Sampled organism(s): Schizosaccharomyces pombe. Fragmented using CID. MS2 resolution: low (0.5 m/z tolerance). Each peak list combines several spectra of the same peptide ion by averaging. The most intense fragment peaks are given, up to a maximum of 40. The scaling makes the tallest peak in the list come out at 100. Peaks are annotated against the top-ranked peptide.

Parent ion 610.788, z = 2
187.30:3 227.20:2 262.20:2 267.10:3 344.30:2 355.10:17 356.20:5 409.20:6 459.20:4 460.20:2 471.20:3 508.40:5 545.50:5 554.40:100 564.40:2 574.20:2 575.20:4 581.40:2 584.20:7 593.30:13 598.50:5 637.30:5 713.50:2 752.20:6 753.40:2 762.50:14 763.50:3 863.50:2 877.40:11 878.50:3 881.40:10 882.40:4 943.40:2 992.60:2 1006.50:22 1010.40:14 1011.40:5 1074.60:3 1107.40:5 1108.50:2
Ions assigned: 554.40: y9^2, 1010.40: y8, 881.40: y7, 584.20: b5, 752.20: y6, 409.20: y3, 1011.40: y8+i, 508.40: y4, 637.30: y5, 1107.40: y9, 882.40: y7+i, 1074.60: b9, 1108.50: y9+i, 262.20: y2
Best candidate: LPEEDEVFDK
Certainty: 99%
PTMs: none | Chemical formula: C54H81N11O21 | Calculated mass: 1219.5608 Da | Protein: Phosphoribosylformylglycinamidine synthase (ade3, O14228) | Organism: Schizosaccharomyces pombe | Stretches of unproven order: none